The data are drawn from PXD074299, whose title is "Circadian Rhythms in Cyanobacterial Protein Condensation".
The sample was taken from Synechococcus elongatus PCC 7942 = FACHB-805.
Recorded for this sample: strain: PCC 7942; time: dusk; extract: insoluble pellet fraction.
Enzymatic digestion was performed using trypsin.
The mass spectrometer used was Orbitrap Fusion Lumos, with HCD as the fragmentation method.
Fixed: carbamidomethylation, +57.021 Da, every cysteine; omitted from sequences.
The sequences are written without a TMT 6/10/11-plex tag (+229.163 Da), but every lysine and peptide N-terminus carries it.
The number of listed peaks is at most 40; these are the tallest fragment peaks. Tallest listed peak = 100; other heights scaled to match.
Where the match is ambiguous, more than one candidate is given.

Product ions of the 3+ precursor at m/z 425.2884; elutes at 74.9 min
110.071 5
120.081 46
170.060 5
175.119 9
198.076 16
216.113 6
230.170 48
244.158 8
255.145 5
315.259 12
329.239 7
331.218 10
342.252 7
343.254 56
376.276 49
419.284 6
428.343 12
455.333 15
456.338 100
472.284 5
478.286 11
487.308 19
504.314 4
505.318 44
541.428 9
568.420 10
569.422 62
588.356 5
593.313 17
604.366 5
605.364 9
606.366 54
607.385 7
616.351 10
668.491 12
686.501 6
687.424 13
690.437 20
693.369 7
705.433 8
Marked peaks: y1+ +K 376.276, y2+ +E 505.318, y3+ +T 606.366, y4+ +V 705.433, b1+ +L 343.254, b2+ +I 456.338, b3+ +I 569.422, b4+ +V 668.491, y2-H2O+ 487.308, y2-H2O++ 244.158, y3-H2O+ 588.356, y4-H2O+ 687.424, a1+ 315.259, a2+ 428.343, a3+ 541.428, precursor-H2O+++ 419.284, cleaved tag 230.170
Leading candidate: LIIVTEK
Estimated confidence: confident, 99%
Formula: C54[13C]8H110N10[15N]2O15 | Monoisotopic mass: 1272.8423 Da | Error: +0.9 ppm | Cleavages seen: 6 of 6 | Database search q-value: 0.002 | Source protein: Nitrogen regulatory protein P-II (Synpcc7942_1476, Q31N63) | Organism: Synechococcus elongatus | Precursor neutral mass: 1272.843 Da | Order not shown by the fragments: none